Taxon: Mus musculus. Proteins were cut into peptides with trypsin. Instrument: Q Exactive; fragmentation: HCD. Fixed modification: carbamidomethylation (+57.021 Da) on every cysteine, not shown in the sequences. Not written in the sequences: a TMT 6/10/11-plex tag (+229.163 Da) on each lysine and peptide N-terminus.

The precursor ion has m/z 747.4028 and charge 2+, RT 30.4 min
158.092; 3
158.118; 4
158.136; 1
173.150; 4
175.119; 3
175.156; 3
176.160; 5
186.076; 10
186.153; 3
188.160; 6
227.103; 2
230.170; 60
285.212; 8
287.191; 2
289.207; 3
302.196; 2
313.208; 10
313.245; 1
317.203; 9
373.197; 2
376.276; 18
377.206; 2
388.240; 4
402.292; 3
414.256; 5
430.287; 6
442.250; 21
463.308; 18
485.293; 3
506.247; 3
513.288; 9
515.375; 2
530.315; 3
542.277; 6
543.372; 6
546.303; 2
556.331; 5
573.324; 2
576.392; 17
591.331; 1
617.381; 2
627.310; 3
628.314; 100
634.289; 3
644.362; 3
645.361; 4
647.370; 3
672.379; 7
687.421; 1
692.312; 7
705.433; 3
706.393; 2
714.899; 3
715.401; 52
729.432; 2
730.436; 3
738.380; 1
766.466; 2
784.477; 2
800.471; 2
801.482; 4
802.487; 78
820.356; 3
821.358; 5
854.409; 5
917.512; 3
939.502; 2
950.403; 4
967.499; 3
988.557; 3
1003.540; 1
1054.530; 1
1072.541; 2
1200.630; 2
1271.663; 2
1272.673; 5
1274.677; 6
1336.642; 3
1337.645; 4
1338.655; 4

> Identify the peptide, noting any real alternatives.
M[Oxidation]EADPELSK
Estimated confidence: 99%

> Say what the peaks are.
cleaved tag = 230.17, y1 = 376.28, b1 = 377.21, b2-CH4SO = 442.25, y2 = 463.31, b2 = 506.25, b3-CH4SO = 513.29, y3 = 576.39, b4-CH4SO = 628.31, y4-H2O = 687.42, b4 = 692.31, y4 = 705.43, prec-CH4SO²⁺ = 715.40, y5-H2O = 784.48, y5 = 802.49, b6-CH4SO = 854.41, y6 = 917.51, b7-CH4SO = 967.50, y7 = 988.56, b8-CH4SO = 1054.53
Further peaks fit a co-eluting peptide: SLLEGEGSSGGGGR/2 at m/z 746.38, with y1 = 175.12, b2 = 430.29, b3 = 543.37, y8 = 634.29, b5 = 729.43, y10 = 820.36